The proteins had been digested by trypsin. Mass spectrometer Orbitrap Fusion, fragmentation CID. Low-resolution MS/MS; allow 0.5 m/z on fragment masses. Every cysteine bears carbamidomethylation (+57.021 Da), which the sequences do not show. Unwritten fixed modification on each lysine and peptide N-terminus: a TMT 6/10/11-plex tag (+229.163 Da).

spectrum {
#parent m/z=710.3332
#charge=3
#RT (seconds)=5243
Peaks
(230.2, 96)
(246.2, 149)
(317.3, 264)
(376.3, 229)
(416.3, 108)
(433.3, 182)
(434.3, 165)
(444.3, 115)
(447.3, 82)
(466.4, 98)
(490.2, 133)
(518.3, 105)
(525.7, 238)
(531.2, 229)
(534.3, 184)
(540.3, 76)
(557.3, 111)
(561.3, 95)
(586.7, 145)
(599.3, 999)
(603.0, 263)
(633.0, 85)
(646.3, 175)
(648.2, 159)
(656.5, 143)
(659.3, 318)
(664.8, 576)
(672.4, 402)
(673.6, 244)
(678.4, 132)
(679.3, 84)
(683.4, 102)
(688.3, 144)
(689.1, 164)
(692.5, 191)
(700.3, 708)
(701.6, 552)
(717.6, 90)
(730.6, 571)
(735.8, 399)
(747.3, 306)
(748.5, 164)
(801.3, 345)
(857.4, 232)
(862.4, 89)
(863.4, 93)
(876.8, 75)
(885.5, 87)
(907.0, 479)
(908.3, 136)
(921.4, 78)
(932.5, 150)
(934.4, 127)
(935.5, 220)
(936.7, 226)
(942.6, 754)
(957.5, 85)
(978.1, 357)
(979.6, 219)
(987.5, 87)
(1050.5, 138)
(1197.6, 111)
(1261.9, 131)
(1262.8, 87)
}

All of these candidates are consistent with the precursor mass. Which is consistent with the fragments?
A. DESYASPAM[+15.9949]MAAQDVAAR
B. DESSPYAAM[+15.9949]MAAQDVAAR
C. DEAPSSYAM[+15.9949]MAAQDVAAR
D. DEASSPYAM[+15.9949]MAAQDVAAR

B
The b and y ions that match come to 14 for A, 17 for B, 13 for C and 13 for D.

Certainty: high, 99%
Interpreted peaks: 246.2 y2 | 317.3 y3 | 416.3 y4 | 531.2 y5 | 659.3 y6 | 730.6 y7 | 801.3 y8 | 932.5 y9 | 540.3 y10²⁺ | 561.3 b3 | 648.2 b4 | 908.3 b6 | 979.6 b7 | 1050.5 b8 | 1197.6 b9 | 599.3 b9²⁺ | 664.8 b10²⁺ | 700.3 b11²⁺ | 735.8 b12²⁺ | 857.4 b14²⁺ | 907.0 b15²⁺ | 942.6 b16²⁺ | 978.1 b17²⁺